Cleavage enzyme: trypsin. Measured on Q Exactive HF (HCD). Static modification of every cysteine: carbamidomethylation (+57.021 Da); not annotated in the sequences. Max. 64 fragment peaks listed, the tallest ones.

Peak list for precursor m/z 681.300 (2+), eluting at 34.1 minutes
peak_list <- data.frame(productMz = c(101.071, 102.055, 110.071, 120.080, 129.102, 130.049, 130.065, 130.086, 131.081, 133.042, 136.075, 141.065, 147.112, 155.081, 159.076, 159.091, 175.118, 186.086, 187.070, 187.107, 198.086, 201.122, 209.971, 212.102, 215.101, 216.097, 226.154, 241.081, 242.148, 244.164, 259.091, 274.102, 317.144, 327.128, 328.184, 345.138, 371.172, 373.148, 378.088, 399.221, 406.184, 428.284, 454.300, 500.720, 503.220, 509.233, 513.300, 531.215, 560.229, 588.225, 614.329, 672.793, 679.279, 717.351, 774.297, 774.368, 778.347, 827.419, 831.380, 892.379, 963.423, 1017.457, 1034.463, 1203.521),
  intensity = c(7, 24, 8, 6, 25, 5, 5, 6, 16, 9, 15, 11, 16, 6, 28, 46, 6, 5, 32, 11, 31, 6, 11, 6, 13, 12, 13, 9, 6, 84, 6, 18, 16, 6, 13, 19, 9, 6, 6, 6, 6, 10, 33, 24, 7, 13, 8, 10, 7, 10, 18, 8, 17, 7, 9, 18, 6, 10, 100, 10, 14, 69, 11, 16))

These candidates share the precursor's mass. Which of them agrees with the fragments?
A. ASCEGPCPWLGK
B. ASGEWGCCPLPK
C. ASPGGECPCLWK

B fits best.

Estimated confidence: 99%
Peak assignments: y1 147.112 | y2 244.164 | y4 454.300 | y5 614.329 | y7 831.380 | y8 1017.457 | y8++ 509.233 | y10 1203.521 | b2 159.076 | b3 216.097 | b4 345.138 | b5 531.215 | y1-H2O 129.102 | y1-NH3 130.086 | y2-H2O 226.154 | y8-NH3++ 500.720 | b2-H2O 141.065 | b3-H2O 198.086 | b4-H2O 327.128 | a2 131.081 | a4 317.144 | a5 503.220 | internal-GE 187.070 | internal-SGE 274.102 | internal-CPL 371.172 | internal-GEW 373.148 | internal-GCC 378.088 | E immonium 102.055 | C(cam) immonium 133.042 | W immonium 159.091